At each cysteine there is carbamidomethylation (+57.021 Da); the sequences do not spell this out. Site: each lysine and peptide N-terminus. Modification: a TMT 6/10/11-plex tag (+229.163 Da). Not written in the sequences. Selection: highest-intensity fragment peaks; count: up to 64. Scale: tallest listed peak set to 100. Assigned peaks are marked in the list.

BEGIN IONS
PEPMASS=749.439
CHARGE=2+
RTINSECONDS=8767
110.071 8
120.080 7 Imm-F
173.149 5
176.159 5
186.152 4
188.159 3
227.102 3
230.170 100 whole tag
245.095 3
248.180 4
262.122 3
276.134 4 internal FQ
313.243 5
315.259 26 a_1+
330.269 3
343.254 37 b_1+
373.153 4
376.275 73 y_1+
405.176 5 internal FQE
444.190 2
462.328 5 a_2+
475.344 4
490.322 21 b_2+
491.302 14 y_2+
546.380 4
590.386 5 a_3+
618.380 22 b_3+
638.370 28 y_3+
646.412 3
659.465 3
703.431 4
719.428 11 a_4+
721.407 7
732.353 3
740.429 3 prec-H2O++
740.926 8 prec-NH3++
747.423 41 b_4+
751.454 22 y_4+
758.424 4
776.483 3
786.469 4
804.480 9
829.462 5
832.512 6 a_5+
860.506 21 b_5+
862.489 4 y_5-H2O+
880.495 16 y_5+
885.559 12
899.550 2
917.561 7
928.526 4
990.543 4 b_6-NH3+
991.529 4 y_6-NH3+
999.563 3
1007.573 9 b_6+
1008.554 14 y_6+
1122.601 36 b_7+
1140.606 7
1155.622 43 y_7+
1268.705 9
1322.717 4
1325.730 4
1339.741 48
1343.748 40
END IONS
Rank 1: IFQEIFDK
Assignment confidence: 99%
Modified residues: only the fixed ones
Calculated monoisotopic mass: 1496.8645 Da
Share of listed intensity explained: 71%
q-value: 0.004
Protein's organism: Felis catus
Neutral mass: 1496.863 Da
Termini: one end was not made by the enzyme
Residues whose order the peaks leave open: none

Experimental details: Source organism: Felis catus. Sample conditions: material: kidney medulla. Enzyme used for proteolysis: trypsin. The experiment used Orbitrap Fusion Lumos as its mass spectrometer.